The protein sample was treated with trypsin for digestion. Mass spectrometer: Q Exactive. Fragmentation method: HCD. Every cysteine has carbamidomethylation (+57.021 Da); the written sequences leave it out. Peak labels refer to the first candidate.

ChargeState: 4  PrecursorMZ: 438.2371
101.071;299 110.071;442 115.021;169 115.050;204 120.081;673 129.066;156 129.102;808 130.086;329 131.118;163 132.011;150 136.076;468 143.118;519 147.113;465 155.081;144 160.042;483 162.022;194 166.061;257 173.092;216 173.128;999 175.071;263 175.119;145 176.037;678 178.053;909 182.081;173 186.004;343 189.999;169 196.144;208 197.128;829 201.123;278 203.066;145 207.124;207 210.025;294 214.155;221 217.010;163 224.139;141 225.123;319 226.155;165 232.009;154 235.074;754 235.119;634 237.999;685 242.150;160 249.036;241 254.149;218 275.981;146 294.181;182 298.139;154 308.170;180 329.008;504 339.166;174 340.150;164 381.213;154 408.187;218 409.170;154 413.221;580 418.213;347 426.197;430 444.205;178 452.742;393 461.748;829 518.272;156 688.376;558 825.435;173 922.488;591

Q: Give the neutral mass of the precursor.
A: Evaluating 4 × (m/z − 1.00728) gives 1748.919 Da.

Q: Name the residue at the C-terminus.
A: Lysine, symbol K.

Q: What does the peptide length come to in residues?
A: 16 residues long.

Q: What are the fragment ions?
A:
mz,ion
147.113,y1
294.181,y2
381.213,y3
518.272,y4
688.376,y6
825.435,y7
413.221,y7^2
922.488,y8
461.748,y8^2
308.170,y8^3
242.150,b2
444.205,b4
129.102,y1-18
130.086,y1-17
452.742,y8-18^2
224.139,b2-18
225.123,b2-17
339.166,b3-18
340.150,b3-17
426.197,b4-18
101.071,a1
214.155,a2
110.071,imm(H)
120.081,imm(F)

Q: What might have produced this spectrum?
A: QLDSIATVPHGIHSFK [99%]

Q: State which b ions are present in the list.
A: b2 and b4.

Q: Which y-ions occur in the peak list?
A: y1, y2, y3, y4, y6, y7 and y8.

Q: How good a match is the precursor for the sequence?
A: Theory gives m/z 438.2375; the error is then -1.0 ppm.

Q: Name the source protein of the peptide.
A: VWFA domain-containing protein (A0A1I8JJD8), residues 1125 to 1140; number of other genes with the same peptide: 4.